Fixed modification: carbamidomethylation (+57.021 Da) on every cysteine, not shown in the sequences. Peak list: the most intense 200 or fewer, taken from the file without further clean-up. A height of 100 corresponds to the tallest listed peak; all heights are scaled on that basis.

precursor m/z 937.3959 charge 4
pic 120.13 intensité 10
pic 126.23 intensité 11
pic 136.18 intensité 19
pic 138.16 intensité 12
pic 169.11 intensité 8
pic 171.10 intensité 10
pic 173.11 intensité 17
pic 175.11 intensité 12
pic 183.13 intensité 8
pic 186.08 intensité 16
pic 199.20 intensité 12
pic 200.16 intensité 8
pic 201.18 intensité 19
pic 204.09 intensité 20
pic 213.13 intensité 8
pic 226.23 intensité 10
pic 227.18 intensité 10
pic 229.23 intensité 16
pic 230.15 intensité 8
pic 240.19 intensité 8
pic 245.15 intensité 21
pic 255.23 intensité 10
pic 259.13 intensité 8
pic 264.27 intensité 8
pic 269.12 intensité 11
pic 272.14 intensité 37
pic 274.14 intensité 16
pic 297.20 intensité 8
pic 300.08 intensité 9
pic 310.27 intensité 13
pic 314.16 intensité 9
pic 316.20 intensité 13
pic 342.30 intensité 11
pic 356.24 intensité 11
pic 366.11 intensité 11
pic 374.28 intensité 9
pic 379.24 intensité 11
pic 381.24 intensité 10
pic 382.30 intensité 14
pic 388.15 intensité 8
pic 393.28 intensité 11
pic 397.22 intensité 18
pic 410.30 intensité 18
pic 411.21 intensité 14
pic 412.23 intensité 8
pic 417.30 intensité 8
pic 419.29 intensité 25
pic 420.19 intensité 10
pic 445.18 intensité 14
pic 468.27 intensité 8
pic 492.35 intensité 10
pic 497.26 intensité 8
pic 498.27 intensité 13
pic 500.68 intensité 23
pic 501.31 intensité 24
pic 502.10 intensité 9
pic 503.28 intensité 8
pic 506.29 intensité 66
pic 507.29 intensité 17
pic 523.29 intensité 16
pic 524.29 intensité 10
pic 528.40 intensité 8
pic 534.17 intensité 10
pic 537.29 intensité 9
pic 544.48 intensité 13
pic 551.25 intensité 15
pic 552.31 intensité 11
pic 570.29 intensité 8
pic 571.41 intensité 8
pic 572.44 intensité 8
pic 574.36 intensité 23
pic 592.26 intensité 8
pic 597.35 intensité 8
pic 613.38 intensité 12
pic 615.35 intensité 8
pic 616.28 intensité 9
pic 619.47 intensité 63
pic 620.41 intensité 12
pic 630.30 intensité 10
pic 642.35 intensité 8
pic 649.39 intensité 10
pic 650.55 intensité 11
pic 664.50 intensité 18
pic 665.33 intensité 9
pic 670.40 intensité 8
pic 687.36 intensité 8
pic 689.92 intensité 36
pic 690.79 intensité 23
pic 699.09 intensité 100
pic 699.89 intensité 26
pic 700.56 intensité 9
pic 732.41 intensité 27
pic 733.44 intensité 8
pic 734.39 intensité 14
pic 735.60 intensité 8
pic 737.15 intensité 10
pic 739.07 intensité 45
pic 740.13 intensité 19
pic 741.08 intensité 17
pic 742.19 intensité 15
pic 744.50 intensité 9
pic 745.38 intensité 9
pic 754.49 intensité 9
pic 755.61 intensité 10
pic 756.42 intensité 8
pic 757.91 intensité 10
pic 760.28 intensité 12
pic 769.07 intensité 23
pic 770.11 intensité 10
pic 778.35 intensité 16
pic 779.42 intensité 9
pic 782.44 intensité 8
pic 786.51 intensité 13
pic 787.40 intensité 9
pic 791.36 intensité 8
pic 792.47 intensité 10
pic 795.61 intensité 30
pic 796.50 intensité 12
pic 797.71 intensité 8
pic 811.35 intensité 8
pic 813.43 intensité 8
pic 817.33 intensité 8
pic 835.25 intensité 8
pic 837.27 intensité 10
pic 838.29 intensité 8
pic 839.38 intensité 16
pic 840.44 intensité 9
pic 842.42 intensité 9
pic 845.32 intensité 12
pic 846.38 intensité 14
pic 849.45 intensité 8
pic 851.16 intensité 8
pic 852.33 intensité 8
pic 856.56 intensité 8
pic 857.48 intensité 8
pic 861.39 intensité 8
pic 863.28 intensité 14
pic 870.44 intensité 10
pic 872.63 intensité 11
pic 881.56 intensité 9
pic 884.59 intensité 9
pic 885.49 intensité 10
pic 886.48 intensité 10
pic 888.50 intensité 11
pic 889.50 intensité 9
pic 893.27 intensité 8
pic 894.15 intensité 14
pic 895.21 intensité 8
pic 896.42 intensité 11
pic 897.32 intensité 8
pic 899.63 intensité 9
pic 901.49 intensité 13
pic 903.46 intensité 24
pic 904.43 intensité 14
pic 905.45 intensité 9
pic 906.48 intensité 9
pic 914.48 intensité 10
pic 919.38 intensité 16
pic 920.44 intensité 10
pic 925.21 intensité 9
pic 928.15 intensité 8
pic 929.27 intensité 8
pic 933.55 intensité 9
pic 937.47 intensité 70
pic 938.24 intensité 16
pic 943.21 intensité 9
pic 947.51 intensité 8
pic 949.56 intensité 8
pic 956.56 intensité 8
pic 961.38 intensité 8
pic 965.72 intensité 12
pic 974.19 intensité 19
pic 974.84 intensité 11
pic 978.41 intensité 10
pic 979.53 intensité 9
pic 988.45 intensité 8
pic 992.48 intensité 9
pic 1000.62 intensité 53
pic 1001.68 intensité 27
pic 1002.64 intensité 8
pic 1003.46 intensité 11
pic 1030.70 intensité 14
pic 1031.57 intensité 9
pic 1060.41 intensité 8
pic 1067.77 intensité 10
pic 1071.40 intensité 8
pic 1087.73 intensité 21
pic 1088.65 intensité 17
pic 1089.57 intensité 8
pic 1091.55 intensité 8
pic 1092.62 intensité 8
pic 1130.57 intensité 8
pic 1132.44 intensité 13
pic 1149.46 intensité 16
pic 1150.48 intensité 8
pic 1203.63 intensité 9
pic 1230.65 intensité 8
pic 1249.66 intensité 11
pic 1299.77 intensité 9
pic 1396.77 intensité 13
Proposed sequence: AEDEECENDGVGGNLLCSYGT[Phospho]PPDSPGNLLSFPR (confidence 75%) or AEDEECENDGVGGNLLCS[Phospho]YGTPPDSPGNLLSFPR (confidence 20%)
The site of the modification is ambiguous.
Source protein: Phosphatidylinositol 5-phosphate 4-kinase type-2 beta (PIP4K2B, P78356)
Location: 302-335
Precursor neutral mass: 3745.554 Da
Fragment ions for the leading candidate:
- 699.09: y13²⁺
- 506.29: y4
- 619.47: y5
- 1000.62: y9
- 739.07: b14²⁺
- 272.14: y2
- 795.61: b15²⁺
- 1001.68: y9 isotope
- 732.41: y6
- 419.29: y3
- 903.46: y8
- 574.36: b5
- 1087.73: y10
- 201.18: b2
- 136.18: imm(Y)
- 507.29: y4 isotope
- 1088.65: y10 isotope
- 173.11: a2
- 1149.46: b10
- 863.28: b7
- 445.18: b4
- 904.43: y8 isotope
- 734.39: b6
- 316.20: b3
- 1396.77: y13
- 175.11: y1
- 620.41: y5 isotope
- 120.13: imm(F)
- 943.21: y17²⁺
- 1299.77: y12 or y24²⁺
- 1150.48: b10 isotope
- 733.44: y6 isotope
- 835.25: a7
- 417.30: a4

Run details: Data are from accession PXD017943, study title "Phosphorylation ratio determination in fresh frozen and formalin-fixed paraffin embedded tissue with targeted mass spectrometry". The sample originates from Homo sapiens. Spectra were acquired on Orbitrap Fusion Lumos. The fragment scans are low resolution (about ±0.5 m/z).